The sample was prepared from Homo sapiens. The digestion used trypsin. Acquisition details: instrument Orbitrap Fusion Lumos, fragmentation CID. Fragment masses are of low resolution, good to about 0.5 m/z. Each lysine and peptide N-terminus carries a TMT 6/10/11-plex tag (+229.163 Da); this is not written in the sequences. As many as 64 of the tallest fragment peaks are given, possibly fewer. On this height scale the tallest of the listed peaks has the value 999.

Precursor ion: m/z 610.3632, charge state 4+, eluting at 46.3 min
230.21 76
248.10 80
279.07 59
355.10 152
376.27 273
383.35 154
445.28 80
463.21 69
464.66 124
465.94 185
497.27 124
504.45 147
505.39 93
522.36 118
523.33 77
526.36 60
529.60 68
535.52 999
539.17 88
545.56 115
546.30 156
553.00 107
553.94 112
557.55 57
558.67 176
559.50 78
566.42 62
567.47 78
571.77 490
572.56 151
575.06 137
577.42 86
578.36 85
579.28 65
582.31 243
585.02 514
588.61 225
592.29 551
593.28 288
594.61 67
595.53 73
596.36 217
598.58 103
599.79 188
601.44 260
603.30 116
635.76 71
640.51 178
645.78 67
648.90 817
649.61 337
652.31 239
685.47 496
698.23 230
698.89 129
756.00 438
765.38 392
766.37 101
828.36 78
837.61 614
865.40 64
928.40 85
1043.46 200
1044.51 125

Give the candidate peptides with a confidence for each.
{"FQFLYDVQVPIVDKIR": "high, 99%"}

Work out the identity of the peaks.
504.45 is y11+++; 535.52 is y7++; 571.77 is b7++; 585.02 is y8++; 635.76 is b8++; 648.90 is y9++; 652.31 is b3; 685.47 is b9++; 698.89 is y10++; 756.00 is y11++; 765.38 is b4; 766.37 is b4 13C; 837.61 is y12++; 928.40 is b5; 1043.46 is b6; 1044.51 is b6 13C

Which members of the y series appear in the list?
y7, y8, y9, y10, y11 and y12.

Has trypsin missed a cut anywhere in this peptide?
Number missed: 1, directly after K14.